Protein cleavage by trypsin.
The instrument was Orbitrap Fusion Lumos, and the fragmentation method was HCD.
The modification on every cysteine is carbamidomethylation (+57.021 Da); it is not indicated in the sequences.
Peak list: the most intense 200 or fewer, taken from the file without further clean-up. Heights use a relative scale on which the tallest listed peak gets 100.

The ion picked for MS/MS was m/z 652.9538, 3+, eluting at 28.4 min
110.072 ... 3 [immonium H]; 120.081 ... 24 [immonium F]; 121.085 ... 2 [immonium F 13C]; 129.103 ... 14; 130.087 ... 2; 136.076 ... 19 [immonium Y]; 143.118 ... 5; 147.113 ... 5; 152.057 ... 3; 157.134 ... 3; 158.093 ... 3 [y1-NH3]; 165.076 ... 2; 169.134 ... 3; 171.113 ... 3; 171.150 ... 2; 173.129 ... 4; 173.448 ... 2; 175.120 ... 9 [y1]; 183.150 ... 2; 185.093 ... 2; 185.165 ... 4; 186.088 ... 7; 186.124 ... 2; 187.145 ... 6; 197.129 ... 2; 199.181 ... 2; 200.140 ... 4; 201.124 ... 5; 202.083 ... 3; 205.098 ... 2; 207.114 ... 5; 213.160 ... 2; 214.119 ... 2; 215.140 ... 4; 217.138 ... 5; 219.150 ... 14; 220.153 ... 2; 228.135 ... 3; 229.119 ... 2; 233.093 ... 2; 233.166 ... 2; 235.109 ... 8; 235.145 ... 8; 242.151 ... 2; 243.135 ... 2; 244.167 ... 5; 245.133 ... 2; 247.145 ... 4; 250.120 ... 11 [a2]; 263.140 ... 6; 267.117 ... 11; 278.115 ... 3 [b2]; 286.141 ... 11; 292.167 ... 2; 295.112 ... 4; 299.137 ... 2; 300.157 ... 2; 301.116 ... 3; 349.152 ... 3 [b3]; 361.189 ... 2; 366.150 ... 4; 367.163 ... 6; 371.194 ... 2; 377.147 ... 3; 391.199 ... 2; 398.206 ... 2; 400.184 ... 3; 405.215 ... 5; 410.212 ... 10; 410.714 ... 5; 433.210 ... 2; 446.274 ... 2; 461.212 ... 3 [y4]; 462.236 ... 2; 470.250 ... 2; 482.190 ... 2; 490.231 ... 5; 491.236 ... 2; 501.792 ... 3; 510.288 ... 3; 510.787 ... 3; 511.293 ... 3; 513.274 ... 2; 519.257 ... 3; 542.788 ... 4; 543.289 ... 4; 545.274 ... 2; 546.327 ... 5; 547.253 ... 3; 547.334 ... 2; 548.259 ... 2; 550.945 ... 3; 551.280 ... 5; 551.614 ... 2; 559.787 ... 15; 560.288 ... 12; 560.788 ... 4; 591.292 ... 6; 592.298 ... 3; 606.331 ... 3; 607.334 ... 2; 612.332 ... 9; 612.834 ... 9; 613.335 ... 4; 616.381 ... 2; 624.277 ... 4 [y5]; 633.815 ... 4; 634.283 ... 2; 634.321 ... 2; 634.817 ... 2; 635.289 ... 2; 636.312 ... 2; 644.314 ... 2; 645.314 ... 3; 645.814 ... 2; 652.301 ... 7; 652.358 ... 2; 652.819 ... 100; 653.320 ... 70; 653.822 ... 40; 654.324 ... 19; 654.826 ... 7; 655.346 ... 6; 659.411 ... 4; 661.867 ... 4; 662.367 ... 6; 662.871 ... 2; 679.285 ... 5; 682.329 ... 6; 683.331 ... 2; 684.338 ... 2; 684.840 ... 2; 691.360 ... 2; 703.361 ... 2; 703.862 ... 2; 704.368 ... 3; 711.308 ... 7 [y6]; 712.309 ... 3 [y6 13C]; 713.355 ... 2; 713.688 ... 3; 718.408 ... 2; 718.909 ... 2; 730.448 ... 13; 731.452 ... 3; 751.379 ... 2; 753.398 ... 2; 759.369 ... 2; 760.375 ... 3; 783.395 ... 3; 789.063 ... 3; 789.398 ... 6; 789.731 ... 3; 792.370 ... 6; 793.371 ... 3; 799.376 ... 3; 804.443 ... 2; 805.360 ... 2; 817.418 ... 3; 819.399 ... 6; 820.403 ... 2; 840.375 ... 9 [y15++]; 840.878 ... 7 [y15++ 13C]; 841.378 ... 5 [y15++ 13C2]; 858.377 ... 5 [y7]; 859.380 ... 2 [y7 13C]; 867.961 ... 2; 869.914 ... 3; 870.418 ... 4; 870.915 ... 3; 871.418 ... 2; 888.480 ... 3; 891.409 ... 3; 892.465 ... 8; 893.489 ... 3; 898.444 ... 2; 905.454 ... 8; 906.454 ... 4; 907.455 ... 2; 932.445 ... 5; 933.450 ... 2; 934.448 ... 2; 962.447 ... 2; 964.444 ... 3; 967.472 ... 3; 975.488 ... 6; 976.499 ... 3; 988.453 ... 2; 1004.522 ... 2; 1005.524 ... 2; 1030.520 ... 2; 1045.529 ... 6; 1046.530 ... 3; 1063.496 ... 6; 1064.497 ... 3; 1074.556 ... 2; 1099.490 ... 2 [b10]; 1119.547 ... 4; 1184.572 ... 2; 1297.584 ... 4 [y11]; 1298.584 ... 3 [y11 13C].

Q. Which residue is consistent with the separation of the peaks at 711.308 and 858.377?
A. The distance between the peaks is 147.069, which fits the residue mass of phenylalanine (F), 147.068.

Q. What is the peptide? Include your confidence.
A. NYASSHPENVFSYGNDR, probability 0.99
Probable second peptide in the scan: NADVLICDTAGR (2+), giving 186.088 is b2, 301.116 is b3, 400.184 is b4, 519.257 is y5, 679.285 is y6, 792.370 is y7, 905.454 is y8, 1004.522 is y9, 1119.547 is y10